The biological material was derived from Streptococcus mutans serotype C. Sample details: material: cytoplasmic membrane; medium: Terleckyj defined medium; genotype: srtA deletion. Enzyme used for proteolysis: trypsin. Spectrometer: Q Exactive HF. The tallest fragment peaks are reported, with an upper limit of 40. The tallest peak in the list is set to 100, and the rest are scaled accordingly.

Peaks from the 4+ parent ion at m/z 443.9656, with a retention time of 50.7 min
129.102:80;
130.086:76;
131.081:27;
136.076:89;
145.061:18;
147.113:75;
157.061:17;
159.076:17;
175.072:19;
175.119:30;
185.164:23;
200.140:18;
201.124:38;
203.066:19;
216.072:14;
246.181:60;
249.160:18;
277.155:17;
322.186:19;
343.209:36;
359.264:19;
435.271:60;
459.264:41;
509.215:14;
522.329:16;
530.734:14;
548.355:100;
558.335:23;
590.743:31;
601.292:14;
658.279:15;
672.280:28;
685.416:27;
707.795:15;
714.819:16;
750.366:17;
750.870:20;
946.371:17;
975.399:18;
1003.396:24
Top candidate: ASDSTTYKPVYYIVK with a calcium ion in place of two protons (+37.947 Da); the site is not settled
How sure: low
Observed mass: 1771.833 Da
Assignments: 136.076 imm(Y) | 129.102 y1-H2O | 130.086 y1-NH3 | 147.113 y1 | 246.181 y2 | 131.081 a2 | 359.264 y3 | 159.076 b2 | 522.329 y4 | 707.795 b12++